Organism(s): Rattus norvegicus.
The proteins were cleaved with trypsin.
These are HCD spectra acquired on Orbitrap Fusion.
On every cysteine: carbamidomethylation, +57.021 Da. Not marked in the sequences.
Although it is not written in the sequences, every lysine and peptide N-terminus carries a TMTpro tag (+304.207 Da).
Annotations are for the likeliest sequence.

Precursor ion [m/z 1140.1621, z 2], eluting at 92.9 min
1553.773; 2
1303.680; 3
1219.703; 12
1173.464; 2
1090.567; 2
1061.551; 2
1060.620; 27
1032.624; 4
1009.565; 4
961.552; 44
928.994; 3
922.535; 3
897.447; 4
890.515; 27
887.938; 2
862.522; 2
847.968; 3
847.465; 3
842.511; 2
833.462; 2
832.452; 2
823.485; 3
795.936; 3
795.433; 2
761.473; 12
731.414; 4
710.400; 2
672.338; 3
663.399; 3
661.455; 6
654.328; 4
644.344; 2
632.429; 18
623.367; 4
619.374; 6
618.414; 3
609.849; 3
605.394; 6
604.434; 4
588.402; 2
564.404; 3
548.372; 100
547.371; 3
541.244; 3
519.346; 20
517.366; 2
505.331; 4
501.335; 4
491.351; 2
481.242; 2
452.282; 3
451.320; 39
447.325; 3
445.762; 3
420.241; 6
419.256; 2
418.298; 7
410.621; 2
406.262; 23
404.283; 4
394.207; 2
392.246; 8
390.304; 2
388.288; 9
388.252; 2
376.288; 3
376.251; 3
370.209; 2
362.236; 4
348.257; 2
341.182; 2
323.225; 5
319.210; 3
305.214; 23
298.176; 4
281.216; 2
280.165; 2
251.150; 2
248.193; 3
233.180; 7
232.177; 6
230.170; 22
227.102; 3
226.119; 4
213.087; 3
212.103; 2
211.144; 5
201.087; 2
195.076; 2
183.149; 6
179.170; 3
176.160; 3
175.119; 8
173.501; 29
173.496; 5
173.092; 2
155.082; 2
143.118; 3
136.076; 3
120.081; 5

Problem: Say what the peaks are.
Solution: int. EA-CO 173.092 | int. PL-CO 183.149 | int. EA 201.087 | int. PL 211.144 | int. PLS-H2O 280.165 | int. PLS 298.176 | whole tag 305.214 | b1 406.262 | y1 451.320 | a2 491.351 | b2-H2O 501.335 | b2 519.346 | y2 548.372 | a3 604.434 | b3 632.429 | y3 661.455 | int. PLSCTL 672.338 | b4 761.473 | a5 862.522 | b5 890.515 | y5 922.535 | b6 961.552 | y6 1009.565 | a7 1032.624 | b7 1060.620 | y8 1219.703

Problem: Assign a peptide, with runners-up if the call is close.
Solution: TLLEEAVPLSCTLPK
Probability: 99%